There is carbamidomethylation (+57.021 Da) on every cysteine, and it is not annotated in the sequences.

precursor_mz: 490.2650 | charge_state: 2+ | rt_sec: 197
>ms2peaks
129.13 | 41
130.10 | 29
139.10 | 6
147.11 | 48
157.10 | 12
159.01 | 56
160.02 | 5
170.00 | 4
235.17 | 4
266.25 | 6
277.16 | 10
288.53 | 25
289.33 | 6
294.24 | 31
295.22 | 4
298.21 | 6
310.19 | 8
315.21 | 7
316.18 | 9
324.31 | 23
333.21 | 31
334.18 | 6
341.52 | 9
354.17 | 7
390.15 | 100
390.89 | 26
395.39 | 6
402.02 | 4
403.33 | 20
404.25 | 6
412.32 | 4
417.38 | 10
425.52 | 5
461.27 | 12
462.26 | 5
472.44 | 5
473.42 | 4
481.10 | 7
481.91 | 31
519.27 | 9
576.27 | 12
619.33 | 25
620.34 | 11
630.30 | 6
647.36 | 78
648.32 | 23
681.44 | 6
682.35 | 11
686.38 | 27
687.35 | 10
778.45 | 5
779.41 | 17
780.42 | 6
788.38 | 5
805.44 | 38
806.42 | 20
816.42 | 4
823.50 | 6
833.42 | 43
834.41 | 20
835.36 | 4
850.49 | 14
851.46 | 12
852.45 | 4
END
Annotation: [(147.11, "y1+"), (333.21, "y2+"), (404.25, "y3+"), (461.27, "y4+"), (686.38, "y6+"), (823.50, "y7+"), (412.32, "y7++"), (294.24, "b2+"), (519.27, "b4+"), (576.27, "b5+"), (647.36, "b6+"), (324.31, "b6++"), (833.42, "b7+"), (417.38, "b7++"), (315.21, "y2-H2O+"), (316.18, "y2-NH3+"), (277.16, "b2-NH3+"), (630.30, "b6-NH3+"), (816.42, "b7-NH3+"), (129.13, "a1+"), (266.25, "a2+"), (619.33, "a6+"), (159.01, "immonium W"), (462.26, "y4+ 13C"), (648.32, "b6+ 13C"), (687.35, "y6+ 13C"), (834.41, "b7+ 13C")]
Top candidate: RHPQGAWK 0.99
Theoretical neutral mass: 978.5148 Da; Precursor mass error: +0.7 ppm; Intensity explained: 53%; Protein: Secretogranin-1 (CHGB, P05060); Residues: 458-465; Taxon: Homo sapiens

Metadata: Species: Homo sapiens. Experimental condition: material: cerebrospinal fluid; clinical group: preeclampsia. The sample was digested using trypsin. Instrument: Orbitrap Fusion Lumos. Low-resolution MS/MS; allow 0.5 m/z on fragment masses.